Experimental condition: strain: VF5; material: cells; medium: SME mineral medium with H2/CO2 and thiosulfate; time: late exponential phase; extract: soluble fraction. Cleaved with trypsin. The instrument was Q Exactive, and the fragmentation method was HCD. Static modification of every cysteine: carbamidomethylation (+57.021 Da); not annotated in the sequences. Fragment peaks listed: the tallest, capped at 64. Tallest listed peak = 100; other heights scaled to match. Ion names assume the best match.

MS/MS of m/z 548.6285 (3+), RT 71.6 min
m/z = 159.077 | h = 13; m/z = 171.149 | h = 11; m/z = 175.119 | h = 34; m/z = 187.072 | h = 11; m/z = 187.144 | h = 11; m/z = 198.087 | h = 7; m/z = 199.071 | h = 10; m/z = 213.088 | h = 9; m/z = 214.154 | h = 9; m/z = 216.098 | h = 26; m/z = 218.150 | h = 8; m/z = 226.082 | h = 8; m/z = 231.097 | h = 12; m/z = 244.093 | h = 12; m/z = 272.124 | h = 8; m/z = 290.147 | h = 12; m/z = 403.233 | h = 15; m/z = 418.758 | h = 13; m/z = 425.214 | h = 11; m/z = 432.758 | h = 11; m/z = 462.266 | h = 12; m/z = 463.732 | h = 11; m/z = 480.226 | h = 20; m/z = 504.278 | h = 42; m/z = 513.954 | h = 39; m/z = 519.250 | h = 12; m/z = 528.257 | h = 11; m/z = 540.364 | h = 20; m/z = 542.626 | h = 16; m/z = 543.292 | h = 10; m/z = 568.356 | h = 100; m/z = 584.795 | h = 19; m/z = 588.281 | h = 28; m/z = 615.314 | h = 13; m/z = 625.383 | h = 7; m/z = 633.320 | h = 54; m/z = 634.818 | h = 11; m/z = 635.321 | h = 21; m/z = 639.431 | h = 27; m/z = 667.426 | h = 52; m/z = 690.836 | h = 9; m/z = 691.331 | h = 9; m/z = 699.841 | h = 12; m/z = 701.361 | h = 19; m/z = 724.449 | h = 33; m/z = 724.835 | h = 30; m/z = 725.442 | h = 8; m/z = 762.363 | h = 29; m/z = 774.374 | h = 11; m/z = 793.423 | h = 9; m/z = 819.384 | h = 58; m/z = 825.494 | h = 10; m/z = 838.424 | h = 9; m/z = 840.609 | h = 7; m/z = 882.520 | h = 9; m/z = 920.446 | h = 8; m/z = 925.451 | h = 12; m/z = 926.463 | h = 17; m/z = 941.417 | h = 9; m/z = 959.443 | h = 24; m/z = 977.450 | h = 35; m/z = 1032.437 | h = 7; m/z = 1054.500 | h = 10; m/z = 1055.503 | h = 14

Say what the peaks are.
{"159.077": "internal GT", "175.119": "y1", "187.072": "internal GE", "198.087": "internal GTG-H2O", "213.088": "internal ET-H2O", "216.098": "internal GTG", "231.097": "internal ET", "290.147": "y2", "403.233": "y3", "432.758": "b10-H2O²⁺", "480.226": "y9-H2O²⁺", "504.278": "y4", "540.364": "a6", "542.626": "precursor-H2O³⁺", "568.356": "b6", "615.314": "y5-H2O", "633.320": "y5", "639.431": "a7", "667.426": "b7", "724.449": "b8", "762.363": "y6", "819.384": "y7", "825.494": "b9", "882.520": "b10", "959.443": "y9-H2O", "977.450": "y9"}

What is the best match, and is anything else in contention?
LRVGAAVGTGEETLDR
How sure: very high

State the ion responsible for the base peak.
m/z 568.356 is due to b6, that is, the first 6 residues (LRVGAA), charge 1+.

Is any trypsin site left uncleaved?
missed=1; after R2.